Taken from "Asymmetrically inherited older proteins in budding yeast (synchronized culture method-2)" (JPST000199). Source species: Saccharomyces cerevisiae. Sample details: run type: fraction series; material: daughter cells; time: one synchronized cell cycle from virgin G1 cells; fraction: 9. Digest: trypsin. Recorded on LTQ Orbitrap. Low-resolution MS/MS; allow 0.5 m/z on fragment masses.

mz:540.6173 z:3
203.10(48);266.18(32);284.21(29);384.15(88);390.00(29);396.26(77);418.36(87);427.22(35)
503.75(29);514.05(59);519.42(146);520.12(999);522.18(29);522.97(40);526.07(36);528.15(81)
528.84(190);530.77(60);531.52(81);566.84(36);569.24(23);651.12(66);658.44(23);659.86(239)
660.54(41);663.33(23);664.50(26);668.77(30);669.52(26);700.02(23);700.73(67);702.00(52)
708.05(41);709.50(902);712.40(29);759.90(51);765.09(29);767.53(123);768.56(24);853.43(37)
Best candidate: TTVWHIDPTSSELK(+6)
Match probability: 99%
Formula: C66[13C]6H112N18O24; Precursor error: +0.2 ppm; Matched intensity: 43%; Protein: Anthranilate phosphoribosyltransferase (TRP4, P07285); Measured neutral mass: 1618.830 Da
Peak labels: y12^2+ (709.50), y11^2+ (659.86), y7 (767.53), y7^2+ (384.15), b7-18^2+ (418.36), y13^2+ (759.90), b2 (203.10), b7 (853.43), y10^2+ (566.84), b7^2+ (427.22), y2 (266.18), b3-18 (284.21), y7 iso1 (768.56), y5 (569.24)